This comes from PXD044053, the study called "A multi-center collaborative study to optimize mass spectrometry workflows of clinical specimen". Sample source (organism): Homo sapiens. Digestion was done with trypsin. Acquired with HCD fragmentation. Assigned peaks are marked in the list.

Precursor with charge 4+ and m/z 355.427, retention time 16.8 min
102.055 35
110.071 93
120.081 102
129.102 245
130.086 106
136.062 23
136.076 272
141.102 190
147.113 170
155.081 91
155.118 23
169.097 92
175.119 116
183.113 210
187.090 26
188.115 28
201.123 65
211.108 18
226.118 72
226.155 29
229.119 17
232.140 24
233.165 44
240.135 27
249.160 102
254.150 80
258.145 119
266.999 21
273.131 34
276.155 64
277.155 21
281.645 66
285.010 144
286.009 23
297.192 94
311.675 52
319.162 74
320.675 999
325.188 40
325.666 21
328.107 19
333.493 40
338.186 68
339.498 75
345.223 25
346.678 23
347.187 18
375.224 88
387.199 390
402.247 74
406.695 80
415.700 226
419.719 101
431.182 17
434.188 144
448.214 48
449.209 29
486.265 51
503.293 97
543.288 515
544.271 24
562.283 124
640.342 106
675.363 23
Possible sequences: unknown
Neutral mass: 1417.679 Da